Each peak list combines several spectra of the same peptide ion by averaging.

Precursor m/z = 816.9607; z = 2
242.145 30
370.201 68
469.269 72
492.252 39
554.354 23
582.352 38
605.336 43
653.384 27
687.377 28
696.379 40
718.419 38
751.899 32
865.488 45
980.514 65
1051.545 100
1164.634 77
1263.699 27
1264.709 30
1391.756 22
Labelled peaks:
m/z 492.252: y4
m/z 605.336: y5
m/z 718.419: y6
m/z 865.488: y7
m/z 980.514: y8
m/z 1051.545: y9
m/z 1164.634: y10
m/z 1263.699: y11
m/z 1391.756: y12
m/z 696.379: y12++
m/z 242.145: b2
m/z 370.201: b3
m/z 469.269: b4
m/z 582.352: b5
m/z 653.384: b6
m/z 687.377: y12-H2O++
m/z 751.899: y13-NH3++
m/z 554.354: a5
m/z 1264.709: y11 isotope
Peptide matches: {"IQQVLADFLLSMVR": "99%"}
Elemental formula: C74H125N19O20S
Intensity explained: 100%
Cleavages seen: 9 of 13
Order taken from the database: I1-Q2, S11-R14

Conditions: Sample origin: Zea mays. The spectra were recorded with CID fragmentation.